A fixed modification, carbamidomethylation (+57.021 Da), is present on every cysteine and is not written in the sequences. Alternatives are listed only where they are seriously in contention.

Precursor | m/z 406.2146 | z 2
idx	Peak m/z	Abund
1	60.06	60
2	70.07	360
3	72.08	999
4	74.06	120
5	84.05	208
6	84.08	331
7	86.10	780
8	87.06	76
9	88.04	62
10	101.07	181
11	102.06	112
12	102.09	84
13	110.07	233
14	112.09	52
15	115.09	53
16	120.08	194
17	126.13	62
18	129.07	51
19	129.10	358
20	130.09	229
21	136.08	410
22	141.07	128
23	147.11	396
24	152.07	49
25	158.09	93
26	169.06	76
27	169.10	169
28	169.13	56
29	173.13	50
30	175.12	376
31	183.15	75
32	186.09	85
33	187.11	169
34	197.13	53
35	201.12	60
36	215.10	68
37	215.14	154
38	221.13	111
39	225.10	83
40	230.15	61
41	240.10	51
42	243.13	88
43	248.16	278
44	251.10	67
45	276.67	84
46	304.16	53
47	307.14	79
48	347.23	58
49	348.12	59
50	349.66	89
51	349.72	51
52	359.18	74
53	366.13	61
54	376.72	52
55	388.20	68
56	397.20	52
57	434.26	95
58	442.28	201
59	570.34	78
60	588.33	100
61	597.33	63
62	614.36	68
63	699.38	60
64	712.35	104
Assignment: VDYSVTK
Estimated confidence: 0.99
Mods: none
Calculated monoisotopic mass: 810.4123 Da
Mass error: +2.8 ppm
Share of listed intensity explained: 42%
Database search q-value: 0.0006
Species: Caenorhabditis elegans
Measured neutral mass: 810.415 Da
Fragment matches: imm. V at 72.08 | imm. T at 74.06 | imm. K-NH3 at 84.08 | imm. D at 88.04 | y1-H2O at 129.10 | y1-NH3 at 130.09 | imm. Y at 136.08 | y1 at 147.11 | a2 at 187.11 | b2 at 215.10 | y2-H2O at 230.15 | y2 at 248.16 | y3 at 347.23 | int. DYS-H2O at 348.12 | int. DYS at 366.13 | y4 at 434.26 | y5 at 597.33 | y6 at 712.35

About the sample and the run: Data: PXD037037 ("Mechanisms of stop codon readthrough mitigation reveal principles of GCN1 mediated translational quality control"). The study's record names Caenorhabditis elegans and Homo sapiens. Digestion protease: trypsin. Run on Q Exactive HF, fragmented with HCD.